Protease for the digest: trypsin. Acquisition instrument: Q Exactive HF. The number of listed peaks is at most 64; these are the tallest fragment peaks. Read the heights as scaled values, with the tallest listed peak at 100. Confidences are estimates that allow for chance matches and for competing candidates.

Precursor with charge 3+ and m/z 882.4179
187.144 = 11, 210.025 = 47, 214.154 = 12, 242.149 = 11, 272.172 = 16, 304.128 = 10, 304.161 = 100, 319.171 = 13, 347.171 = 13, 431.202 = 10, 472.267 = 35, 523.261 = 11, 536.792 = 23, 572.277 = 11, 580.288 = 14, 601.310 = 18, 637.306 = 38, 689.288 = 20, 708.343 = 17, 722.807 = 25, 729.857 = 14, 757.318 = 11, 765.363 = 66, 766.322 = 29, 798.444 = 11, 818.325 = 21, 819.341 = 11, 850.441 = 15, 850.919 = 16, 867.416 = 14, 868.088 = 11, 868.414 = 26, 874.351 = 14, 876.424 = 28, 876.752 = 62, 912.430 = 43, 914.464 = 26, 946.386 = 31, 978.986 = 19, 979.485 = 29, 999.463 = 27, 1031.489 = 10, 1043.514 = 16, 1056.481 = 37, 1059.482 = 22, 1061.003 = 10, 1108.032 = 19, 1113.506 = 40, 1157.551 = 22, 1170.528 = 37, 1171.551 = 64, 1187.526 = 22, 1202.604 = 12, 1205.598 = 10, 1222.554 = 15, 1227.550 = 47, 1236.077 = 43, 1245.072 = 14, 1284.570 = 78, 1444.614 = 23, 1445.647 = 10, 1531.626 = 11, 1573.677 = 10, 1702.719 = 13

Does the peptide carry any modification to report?
Yes; cyclisation to pyroglutamate on the N-terminus.

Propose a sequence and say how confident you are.
(pyro)-QYREEEQLQQEEEQLLREER (99%)

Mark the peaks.
304.161 -> y2; 1171.551 -> b18(2+); 876.752 -> p-NH3(3+); 1227.550 -> b19-NH3(2+); 1236.077 -> b19(2+); 1170.528 -> b9-NH3; 472.267 -> y7(2+); 946.386 -> b7; 979.485 -> y15(2+) isotope; 876.424 -> p-H2O(3+); 914.464 -> y14(2+); 722.807 -> b11(2+); 536.792 -> y8(2+); 1444.614 -> b11; 1187.526 -> b9; 1059.482 -> b8; 818.325 -> b6; 689.288 -> b5; 1108.032 -> y17(2+); 978.986 -> y15(2+); 601.310 -> y9(2+); 1043.514 -> y16(2+); 850.441 -> y13(2+); 729.857 -> y11(2+); 1702.719 -> b13; 214.154 -> QL-CO internal; 798.444 -> y6-NH3; 242.149 -> QL internal; 572.277 -> y4-NH3; 1573.677 -> b12; 431.202 -> b3
Further peaks fit a co-eluting peptide: FSSC(cam)GGGGGSFGAGGGFGSR [z=2] - 319.171 -> y3; 523.261 -> y5; 637.306 -> y7; 708.343 -> y8; 765.363 -> y9; 912.430 -> y10; 999.463 -> y11; 1056.481 -> y12; 1113.506 -> y13; 1284.570 -> y16; 1531.626 -> y18